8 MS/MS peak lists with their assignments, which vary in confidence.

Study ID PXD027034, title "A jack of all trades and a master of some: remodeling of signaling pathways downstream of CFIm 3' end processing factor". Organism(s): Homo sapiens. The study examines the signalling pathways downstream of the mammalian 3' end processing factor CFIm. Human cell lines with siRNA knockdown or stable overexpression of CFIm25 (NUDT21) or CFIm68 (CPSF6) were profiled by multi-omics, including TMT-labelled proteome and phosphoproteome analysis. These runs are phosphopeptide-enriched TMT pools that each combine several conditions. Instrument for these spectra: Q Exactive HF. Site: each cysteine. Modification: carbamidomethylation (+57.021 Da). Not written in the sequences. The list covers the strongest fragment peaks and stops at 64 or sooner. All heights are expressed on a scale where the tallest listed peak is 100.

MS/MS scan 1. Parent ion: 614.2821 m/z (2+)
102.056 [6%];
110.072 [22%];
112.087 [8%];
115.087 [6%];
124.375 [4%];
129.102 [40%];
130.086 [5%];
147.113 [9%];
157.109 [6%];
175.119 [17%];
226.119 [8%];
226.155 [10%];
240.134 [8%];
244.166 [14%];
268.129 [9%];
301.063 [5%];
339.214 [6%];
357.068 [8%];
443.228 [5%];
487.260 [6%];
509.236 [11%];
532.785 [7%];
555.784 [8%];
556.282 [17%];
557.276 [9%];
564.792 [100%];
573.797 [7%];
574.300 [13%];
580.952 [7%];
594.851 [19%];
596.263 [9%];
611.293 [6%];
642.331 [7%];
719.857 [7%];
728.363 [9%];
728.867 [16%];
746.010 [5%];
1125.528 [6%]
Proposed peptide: no confident match
Precursor neutral mass: 1226.550 Da

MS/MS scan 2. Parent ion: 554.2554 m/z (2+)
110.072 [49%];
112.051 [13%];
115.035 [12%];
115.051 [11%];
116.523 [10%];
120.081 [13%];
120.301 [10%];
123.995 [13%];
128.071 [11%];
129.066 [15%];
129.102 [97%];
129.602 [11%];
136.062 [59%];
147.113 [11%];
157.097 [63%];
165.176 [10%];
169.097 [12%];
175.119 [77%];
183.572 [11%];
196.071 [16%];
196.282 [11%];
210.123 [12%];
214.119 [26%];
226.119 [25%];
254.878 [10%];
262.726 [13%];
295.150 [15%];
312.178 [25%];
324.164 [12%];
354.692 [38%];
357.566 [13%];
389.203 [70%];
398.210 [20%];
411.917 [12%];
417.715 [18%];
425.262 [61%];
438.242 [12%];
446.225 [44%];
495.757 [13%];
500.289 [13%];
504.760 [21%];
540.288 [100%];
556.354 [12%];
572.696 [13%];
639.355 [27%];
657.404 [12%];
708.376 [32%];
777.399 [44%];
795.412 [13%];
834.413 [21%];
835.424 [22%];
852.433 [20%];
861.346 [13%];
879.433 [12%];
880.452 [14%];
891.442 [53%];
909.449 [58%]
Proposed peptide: not identified
Precursor neutral mass: 1106.496 Da

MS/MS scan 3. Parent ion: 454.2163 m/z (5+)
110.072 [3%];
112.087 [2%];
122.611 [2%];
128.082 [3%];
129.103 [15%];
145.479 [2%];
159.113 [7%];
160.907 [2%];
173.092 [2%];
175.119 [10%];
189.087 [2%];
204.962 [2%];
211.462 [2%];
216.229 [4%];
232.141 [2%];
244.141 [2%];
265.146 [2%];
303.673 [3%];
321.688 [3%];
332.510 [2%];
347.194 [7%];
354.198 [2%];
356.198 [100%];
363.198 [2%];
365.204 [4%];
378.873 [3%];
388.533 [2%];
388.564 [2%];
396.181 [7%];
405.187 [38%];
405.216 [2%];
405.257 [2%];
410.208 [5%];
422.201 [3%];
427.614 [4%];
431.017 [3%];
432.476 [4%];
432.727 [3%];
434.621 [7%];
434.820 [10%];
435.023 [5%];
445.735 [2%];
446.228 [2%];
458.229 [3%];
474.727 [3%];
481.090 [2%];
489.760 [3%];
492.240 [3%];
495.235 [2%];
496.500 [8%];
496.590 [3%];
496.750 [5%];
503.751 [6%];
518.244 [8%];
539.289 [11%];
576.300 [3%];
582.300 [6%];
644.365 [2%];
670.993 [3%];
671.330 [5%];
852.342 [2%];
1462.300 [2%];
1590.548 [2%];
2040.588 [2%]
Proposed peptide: unidentified
Precursor neutral mass: 2266.045 Da

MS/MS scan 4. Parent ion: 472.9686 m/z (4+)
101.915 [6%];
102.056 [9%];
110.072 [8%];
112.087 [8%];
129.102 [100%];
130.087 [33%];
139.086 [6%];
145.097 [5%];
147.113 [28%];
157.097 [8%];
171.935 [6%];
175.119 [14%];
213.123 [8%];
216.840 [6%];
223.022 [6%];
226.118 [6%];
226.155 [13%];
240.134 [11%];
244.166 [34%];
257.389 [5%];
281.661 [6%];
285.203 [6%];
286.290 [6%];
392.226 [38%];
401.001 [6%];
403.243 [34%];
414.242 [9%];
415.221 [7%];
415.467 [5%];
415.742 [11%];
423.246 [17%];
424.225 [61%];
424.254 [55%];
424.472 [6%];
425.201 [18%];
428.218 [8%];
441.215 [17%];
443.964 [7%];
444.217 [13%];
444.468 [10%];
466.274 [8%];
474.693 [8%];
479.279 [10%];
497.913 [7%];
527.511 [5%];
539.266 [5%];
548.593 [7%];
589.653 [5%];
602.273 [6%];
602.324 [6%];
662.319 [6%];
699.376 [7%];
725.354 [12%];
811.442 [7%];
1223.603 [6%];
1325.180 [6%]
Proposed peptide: not identified
Precursor neutral mass: 1887.845 Da

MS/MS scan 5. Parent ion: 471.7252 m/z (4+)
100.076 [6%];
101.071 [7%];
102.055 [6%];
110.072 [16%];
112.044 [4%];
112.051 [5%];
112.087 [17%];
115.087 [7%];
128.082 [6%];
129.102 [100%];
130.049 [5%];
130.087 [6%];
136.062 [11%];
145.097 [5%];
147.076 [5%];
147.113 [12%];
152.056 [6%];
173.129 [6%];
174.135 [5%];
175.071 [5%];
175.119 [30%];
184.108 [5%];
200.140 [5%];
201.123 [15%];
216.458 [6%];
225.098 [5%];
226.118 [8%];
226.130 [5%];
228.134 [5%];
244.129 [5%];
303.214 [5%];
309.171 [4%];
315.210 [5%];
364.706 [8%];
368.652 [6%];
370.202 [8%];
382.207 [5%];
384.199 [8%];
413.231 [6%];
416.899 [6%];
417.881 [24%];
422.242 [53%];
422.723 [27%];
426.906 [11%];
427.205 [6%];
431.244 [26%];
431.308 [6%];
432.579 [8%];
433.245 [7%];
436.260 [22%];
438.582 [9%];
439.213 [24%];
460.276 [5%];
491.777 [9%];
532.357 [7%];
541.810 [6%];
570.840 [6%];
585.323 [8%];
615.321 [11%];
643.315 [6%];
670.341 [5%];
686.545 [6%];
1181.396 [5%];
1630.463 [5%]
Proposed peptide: no peptide assigned
Precursor neutral mass: 1882.872 Da

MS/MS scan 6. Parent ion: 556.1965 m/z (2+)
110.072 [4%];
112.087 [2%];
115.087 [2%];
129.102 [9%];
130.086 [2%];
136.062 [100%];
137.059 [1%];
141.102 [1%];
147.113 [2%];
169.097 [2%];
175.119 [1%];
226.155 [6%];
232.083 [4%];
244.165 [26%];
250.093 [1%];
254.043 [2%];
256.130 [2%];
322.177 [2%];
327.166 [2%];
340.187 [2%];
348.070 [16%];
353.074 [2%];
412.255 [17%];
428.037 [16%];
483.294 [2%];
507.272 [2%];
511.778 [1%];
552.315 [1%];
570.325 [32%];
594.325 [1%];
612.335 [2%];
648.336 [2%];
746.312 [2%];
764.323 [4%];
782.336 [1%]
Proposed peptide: unassigned
Precursor neutral mass: 1110.378 Da

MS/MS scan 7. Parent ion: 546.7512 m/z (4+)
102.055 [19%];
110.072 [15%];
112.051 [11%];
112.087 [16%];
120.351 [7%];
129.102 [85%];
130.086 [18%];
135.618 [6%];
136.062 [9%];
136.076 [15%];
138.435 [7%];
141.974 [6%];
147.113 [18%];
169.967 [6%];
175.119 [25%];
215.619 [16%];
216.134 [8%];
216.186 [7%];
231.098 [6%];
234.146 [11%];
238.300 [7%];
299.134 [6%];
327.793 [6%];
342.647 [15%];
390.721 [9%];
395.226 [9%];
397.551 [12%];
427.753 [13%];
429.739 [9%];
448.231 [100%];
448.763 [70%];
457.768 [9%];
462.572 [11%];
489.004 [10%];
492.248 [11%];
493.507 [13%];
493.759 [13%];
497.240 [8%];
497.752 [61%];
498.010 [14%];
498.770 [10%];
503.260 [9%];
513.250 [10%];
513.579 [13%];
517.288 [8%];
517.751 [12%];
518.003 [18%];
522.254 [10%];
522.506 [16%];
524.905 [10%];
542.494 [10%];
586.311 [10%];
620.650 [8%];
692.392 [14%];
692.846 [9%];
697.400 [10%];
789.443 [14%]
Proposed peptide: no confident match
Precursor neutral mass: 2182.976 Da

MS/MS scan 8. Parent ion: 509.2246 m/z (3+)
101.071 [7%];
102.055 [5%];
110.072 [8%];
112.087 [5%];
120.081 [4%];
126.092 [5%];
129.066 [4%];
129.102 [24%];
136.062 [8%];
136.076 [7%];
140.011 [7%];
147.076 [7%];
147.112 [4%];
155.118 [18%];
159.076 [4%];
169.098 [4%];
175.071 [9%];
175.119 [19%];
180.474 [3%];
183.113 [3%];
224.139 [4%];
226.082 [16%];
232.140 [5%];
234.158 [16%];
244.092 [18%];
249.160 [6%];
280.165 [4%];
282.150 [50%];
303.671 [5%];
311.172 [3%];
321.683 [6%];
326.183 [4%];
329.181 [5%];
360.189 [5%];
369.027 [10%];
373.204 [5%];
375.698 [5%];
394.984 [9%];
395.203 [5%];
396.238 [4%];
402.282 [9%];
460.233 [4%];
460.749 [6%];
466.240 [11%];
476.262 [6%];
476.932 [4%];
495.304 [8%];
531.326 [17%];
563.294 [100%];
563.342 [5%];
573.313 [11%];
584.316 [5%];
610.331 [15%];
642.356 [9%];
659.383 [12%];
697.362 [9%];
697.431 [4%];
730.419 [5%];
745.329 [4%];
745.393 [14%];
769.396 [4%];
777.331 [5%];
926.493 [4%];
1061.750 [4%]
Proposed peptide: not identified
Precursor neutral mass: 1524.652 Da